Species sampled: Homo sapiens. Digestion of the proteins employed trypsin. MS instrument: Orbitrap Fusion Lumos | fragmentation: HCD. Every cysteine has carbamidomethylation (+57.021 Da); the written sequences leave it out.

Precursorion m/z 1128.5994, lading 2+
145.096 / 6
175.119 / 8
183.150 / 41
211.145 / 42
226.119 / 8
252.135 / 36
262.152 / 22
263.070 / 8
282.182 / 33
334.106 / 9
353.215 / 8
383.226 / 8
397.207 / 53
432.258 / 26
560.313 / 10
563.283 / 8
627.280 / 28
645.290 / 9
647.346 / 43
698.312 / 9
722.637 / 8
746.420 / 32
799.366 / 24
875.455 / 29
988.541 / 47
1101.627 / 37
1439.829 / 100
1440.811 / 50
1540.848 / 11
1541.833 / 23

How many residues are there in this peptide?
Residues: 21.

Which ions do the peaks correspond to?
[(145.096, "a2"), (175.119, "y1"), (183.150, "internal PL-CO"), (211.145, "internal PL"), (226.119, "internal PQ"), (252.135, "b3-H2O"), (262.152, "y2"), (263.070, "internal DM[Oxidation]"), (282.182, "internal PLA"), (334.106, "internal ADM[Oxidation]"), (383.226, "b4"), (397.207, "internal PLAD"), (432.258, "y4"), (560.313, "y5"), (645.290, "internal PLADM[Oxidation]T"), (647.346, "y6"), (698.312, "b7-H2O"), (746.420, "y7"), (799.366, "b8-H2O"), (875.455, "y8"), (988.541, "y9"), (1101.627, "y10"), (1439.829, "y13"), (1540.848, "y14")]

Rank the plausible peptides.
  ATPLADM[Oxidation]TPQLLLEVSQGLSR 99%

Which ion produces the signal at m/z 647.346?
Ion y6 is the peak at m/z 647.346: the last 6 residues (SQGLSR), charge 1+.

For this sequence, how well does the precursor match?
By calculation the m/z is 1128.5988, which means an error of +0.5 ppm.